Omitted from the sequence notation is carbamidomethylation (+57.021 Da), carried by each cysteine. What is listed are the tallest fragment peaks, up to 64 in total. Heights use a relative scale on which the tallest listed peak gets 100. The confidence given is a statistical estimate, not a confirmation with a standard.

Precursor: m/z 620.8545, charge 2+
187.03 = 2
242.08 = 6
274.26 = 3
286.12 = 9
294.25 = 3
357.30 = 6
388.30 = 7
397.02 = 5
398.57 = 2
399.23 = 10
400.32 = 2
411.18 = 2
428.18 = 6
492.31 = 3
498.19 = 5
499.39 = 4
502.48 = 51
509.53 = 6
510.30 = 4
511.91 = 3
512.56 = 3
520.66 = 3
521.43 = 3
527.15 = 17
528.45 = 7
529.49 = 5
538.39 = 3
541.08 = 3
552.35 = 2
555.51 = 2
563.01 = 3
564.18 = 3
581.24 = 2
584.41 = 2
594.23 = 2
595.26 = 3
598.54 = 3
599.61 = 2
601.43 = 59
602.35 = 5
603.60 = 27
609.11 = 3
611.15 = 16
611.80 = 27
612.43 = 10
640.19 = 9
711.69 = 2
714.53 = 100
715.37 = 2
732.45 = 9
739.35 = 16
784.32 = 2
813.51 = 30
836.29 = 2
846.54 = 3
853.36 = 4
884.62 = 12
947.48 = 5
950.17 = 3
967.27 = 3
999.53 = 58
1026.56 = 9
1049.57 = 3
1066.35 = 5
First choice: LQDAVLVNNVR 99%
Calculated monoisotopic mass: 1239.6935 Da
Mass error: +0.7 ppm
Explained intensity: 67%
Cleavages seen: 8 of 10
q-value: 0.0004
Species: Anaerotignum neopropionicum
Measured neutral mass: 1239.694 Da
Specificity: one end was not made by the enzyme
Residues whose order the peaks leave open: L1-Q2, V10-R11
Peak assignments:
* 274.26 = y2 +VR
* 388.30 = y3 +N
* 502.48 = y4 +N
* 601.43 = y5 +V
* 714.53 = y6 +L
* 813.51 = y7 +V
* 884.62 = y8 +A
* 999.53 = y9 +D
* 242.08 = b2 +LQ
* 357.30 = b3 +D
* 428.18 = b4 +A
* 527.15 = b5 +V
* 640.19 = b6 +L
* 739.35 = b7 +V
* 853.36 = b8 +N
* 584.41 = y5-NH3
* 411.18 = b4-NH3
* 1049.57 = b10-NH3
* 611.80 = p-H2O++
* 602.35 = y5 M+1
* 715.37 = y6 M+1

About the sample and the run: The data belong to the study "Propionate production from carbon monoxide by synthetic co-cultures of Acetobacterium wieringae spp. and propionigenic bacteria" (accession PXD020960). Species listed for the study: Acetobacterium wieringae and Anaerotignum neopropionicum DSM 3847. The study asks how a synthetic co-culture of the carboxydotrophic acetogen Acetobacterium wieringae strain JM and the propionigenic Anaerotignum neopropionicum converts carbon monoxide into propionate. Co-cultures grown on CO with acetate were sampled for proteomics at the acetogenic phase (day 4) and at later propionigenic phases (days 11 and 15); gel lanes were cut into slices and measured separately. Sample conditions: strain: Acetobacterium wieringae strain JM + Anaerotignum neopropionicum DSM 3847; material: cell pellet; treatment: carbon monoxide with 20 mM acetate; medium: basal medium with 1 mM formate, 0.1 g/L yeast extract, 20 mM acetate, CO/N2/CO2 (50:30:20) headspace; time: day 15; extract: SDS lysate, in-gel trypsin digest; fraction: gel slice 3. Cleaved with trypsin. Fragmentation: CID; instrument: LTQ Orbitrap. Expect fragment mass errors of up to 0.5 m/z.